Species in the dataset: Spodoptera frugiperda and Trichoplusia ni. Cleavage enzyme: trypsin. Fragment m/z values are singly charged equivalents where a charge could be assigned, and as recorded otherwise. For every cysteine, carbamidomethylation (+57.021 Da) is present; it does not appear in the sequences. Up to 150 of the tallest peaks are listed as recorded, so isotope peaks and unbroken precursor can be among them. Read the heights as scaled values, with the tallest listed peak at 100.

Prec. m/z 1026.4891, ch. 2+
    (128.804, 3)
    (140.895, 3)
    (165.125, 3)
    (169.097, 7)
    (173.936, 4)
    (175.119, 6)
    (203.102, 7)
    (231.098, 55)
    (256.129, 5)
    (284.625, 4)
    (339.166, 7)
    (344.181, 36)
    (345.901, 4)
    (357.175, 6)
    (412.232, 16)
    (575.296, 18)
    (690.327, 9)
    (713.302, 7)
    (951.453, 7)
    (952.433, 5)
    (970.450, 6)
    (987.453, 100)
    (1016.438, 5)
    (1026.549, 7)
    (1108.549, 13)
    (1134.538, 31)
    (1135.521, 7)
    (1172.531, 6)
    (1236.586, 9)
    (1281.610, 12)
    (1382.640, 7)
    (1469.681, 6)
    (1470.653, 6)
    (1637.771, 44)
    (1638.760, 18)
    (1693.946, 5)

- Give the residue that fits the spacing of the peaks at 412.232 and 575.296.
  Gap of 163.064 observed, consistent with residue mass 163.063 for tyrosine (Y).

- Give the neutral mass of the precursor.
  2050.964 Da; that is (m/z − 1.00728) times 2.

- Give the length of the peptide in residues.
  18 amino acid residues.

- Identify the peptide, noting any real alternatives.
  TEIAPASTFFPAEDYHQK
Certainty: firm

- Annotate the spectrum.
  412.232 is y3+ | 575.296 is y4+ | 690.327 is y5+ | 987.453 is y8+ | 1134.538 is y9+ | 1281.610 is y10+ | 1382.640 is y11+ | 1469.681 is y12+ | 1637.771 is y14+ | 231.098 is b2+ | 344.181 is b3+ | 970.450 is y8-NH3+ | 203.102 is a2+ | 169.097 is int AP | 256.129 is int PAS

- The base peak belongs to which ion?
  m/z 987.453 is y8+: the last 8 residues (PAEDYHQK), charge 1+.

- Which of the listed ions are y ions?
  y3, y4, y5, y8, y9, y10, y11, y12 and y14.

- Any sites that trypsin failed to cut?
  None.

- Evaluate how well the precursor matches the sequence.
  Calculation gives m/z 1026.4891, hence an error of 0.0 ppm.